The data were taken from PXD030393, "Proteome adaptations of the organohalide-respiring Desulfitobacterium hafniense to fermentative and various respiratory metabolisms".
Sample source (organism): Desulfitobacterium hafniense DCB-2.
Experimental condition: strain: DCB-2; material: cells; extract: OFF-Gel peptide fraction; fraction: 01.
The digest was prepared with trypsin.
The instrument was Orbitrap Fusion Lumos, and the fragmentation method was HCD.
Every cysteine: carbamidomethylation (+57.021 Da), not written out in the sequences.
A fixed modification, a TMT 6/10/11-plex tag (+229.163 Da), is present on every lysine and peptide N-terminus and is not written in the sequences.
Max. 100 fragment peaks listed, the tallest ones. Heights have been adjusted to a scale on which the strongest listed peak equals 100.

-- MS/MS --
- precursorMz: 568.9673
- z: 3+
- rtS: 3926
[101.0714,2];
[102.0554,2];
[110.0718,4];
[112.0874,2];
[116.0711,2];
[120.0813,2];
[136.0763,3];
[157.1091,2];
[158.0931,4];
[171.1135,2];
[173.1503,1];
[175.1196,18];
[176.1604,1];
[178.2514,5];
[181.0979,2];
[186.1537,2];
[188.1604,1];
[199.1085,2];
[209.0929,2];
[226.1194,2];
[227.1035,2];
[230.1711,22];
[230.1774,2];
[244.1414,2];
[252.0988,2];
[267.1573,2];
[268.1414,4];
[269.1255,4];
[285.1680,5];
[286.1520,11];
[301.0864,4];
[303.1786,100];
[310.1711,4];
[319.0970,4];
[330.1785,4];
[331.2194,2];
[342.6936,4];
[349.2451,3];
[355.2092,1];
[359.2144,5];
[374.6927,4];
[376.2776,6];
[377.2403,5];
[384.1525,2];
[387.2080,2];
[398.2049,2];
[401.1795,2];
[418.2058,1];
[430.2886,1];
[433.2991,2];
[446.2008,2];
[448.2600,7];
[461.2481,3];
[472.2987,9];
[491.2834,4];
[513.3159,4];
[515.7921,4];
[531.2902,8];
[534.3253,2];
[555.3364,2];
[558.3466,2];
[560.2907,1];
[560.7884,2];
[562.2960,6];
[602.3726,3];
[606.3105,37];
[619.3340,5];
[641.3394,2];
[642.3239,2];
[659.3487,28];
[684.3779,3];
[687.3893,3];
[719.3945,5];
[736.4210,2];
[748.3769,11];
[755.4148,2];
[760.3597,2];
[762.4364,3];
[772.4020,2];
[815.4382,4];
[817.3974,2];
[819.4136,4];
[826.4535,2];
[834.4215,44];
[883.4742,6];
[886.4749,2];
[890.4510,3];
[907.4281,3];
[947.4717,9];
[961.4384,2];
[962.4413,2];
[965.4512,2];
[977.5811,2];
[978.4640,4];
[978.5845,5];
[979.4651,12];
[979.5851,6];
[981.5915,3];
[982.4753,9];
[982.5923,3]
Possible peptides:
#1 EIM[Oxidation]EAAGVPTAQSR (confidence 0.98)
Modified residues: oxidation on M3
Elemental formula: C68[13C]4H122N19[15N]O25S
Intensity explained: 30%
From protein: Phosphoribosylamine--glycine ligase (purD, B8FP07)
Position in protein: 108-121
Taxon: Desulfitobacterium hafniense
Residues the ladder does not order: A11-S13
Explained peaks: y1 at 175.1196; y4 at 461.2481; y5 at 562.2960; y6 at 659.3487; y6^2 at 330.1785; y8 at 815.4382; y9 at 886.4749; b1 at 359.2144; b2 at 472.2987; b3 at 619.3340; b4 at 748.3769; b5 at 819.4136; b6 at 890.4510; b7 at 947.4717; y1-H2O at 157.1091; y1-NH3 at 158.0931; y2-H2O at 244.1414; y6-H2O at 641.3394; y6-NH3 at 642.3239; b3-CH4SO at 555.3364; b4-CH4SO at 684.3779; b5-CH4SO at 755.4148; b6-CH4SO at 826.4535; b7-CH4SO at 883.4742; a1 at 331.2194; internal PTAQ at 398.2049; immonium Q at 101.0714; immonium E at 102.0554; immonium R-NH3 at 112.0874; tag ion at 230.1711